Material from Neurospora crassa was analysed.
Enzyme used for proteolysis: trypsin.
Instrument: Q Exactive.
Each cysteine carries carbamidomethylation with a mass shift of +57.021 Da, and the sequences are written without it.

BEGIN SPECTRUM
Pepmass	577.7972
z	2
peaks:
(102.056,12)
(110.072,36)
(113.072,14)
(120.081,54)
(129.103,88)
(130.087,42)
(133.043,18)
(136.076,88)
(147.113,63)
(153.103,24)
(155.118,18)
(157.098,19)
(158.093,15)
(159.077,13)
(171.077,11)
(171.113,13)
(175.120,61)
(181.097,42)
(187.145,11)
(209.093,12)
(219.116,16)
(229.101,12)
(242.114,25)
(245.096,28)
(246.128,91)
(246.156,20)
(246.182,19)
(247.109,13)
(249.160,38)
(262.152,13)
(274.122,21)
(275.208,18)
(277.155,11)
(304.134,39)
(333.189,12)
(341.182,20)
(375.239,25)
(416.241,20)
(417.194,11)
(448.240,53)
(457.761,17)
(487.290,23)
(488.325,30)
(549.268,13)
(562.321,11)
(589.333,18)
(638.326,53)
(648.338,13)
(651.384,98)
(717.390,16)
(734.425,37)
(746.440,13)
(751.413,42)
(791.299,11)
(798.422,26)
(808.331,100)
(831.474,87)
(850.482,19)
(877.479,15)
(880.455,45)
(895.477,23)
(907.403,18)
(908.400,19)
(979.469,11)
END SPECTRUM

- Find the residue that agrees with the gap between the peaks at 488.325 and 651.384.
  The gap comes to 163.059. The residue that fits is tyrosine (Y), residue mass 163.063.

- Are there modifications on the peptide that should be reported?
  Yes; oxidation on M5.

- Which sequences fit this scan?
  ASTPM(+15.99)YLLSR, almost certain

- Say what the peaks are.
  136.076: Imm-Y; 158.093: y1-17; 159.077: b2; 175.120: y1; 242.114: b3-18; 262.152: y2; 375.239: y3; 416.241: y7-64^2; 448.240: y7^2; 488.325: y4; 651.384: y5; 734.425: y6-64; 798.422: y6; 831.474: y7-64; 895.477: y7

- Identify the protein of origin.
  asparagine synthase (glutamine-hydrolyzing) (NCU04303, Q1K728), residues 356 to 365.

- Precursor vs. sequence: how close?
  m/z (calc) = 577.7973; error = -0.3 ppm.

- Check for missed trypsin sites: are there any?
  None present.